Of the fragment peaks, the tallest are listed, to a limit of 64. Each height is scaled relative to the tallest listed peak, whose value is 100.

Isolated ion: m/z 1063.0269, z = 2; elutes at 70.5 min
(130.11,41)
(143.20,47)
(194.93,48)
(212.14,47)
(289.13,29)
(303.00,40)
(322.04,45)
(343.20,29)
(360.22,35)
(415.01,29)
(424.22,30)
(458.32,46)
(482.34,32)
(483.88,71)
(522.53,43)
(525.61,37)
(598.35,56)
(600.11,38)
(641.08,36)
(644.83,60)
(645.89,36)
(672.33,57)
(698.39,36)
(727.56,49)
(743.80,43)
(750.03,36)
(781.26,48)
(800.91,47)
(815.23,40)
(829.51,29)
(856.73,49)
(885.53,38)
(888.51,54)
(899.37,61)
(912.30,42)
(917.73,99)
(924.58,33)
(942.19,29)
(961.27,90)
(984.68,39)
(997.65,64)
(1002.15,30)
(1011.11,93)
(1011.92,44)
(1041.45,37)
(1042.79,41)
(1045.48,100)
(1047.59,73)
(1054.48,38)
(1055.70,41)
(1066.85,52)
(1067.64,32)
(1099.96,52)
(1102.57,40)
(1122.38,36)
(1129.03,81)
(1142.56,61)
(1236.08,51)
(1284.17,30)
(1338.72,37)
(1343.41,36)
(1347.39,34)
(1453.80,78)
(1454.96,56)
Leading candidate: GLEASVDPEDDPATAAAVVAAR
Match probability: 0.60
Measured neutral mass: 2124.039 Da
Annotation: a2 143.20; a4 343.20; b5 458.32; b7 672.33; y15++ 727.56; y9 829.51; y11 997.65; p-H2O++ 1054.48; y15 1453.80; y15 isotope 1454.96

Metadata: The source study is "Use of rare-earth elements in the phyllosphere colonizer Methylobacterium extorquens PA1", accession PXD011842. Sample origin: Methylorubrum extorquens PA1. Experimental condition: strain: PA1; material: bacterial cells; setting: in planta (Arabidopsis thaliana phyllosphere). The sample was digested using trypsin. Fragmentation was carried out by HCD, with Orbitrap Fusion as the instrument. MS2 resolution: low (0.5 m/z tolerance).